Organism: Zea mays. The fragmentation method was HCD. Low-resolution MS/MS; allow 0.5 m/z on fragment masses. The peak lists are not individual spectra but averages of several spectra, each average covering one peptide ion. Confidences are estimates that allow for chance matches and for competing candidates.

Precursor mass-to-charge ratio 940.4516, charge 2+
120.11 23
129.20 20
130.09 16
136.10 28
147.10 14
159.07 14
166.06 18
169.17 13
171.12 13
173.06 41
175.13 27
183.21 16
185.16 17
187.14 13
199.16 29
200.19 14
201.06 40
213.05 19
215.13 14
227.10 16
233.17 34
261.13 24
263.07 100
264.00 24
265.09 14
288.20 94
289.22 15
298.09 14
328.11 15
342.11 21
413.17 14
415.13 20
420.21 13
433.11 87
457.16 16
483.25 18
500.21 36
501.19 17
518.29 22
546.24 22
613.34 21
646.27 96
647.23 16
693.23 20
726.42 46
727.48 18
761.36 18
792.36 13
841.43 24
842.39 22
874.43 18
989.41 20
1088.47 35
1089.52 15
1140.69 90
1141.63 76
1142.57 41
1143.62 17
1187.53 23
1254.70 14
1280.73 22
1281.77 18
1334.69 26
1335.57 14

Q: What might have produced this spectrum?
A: PYGDIFVVDIDPEDASK
Posterior probability: 99%
Competing matches: none

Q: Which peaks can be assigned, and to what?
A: 120.11 -> immonium F, 136.10 -> immonium Y, 147.10 -> y1, 233.17 -> a2, 261.13 -> b2, 415.13 -> b4-H2O, 420.21 -> y4, 433.11 -> b4, 518.29 -> a5, 546.24 -> b5, 646.27 -> y6, 647.23 -> y6 13C, 693.23 -> b6, 761.36 -> y7, 792.36 -> b7, 874.43 -> y8, 989.41 -> y9, 1088.47 -> y10, 1089.52 -> y10 13C, 1187.53 -> y11, 1334.69 -> y12, 1335.57 -> y12 13C

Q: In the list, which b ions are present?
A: b2, b4, b5, b6 and b7.

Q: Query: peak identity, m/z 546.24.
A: At m/z 546.24: b5, corresponding to the first 5 residues (PYGDI), charge 1+.

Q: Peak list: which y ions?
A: y1, y4, y6, y7, y8, y9, y10, y11 and y12.